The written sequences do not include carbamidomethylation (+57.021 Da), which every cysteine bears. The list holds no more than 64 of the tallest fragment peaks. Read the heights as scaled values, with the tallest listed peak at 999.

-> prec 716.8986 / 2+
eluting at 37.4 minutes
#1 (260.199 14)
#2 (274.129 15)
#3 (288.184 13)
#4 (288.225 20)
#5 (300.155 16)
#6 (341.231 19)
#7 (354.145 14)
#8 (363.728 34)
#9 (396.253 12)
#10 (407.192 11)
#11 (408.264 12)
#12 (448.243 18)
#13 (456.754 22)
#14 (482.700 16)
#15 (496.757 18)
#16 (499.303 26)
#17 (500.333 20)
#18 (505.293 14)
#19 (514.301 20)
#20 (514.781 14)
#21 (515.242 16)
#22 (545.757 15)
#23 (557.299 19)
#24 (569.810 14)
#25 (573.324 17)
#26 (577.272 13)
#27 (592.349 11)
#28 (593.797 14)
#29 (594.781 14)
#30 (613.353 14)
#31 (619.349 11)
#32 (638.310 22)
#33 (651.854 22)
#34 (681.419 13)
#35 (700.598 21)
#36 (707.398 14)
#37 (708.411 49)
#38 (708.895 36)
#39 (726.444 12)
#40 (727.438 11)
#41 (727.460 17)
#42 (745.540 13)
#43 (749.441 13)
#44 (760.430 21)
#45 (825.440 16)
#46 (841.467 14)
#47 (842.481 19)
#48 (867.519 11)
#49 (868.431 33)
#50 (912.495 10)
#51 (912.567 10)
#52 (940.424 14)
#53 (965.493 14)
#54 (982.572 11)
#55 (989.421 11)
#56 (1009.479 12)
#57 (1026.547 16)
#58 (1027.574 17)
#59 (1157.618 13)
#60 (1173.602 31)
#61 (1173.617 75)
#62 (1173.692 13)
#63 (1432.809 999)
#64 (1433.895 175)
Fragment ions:
  260.199 y2
  341.231 b3
  448.243 b9-NH3++
  456.754 b9++
  499.303 b5
  592.349 y5
  613.353 b6
  708.411 b7-H2O
  726.444 b7
  841.467 b8
  912.495 b9
  1026.547 b10
  1173.602 b11
  1432.809 prec
What it could be:
- RAIASNIDANFLK (85%)
Chemical formula: C63H105N19O19
Precursor error: -0.5 ppm
Bonds covered: 8 of 12
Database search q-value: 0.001
Cleavage: one end was not made by the enzyme
Residues the ladder does not order: R1-I3, A4-S5, L12-K13

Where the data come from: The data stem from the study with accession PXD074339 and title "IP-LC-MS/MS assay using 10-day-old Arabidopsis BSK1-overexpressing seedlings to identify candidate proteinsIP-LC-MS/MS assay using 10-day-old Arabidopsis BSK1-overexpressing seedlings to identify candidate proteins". This sample is of Arabidopsis thaliana origin. Sample details: material: seedlings; time: 10 days; extract: anti-GFP immunoprecipitation. Proteins were digested with trypsin. Spectra from timsTOF Pro, fragmentation method CID.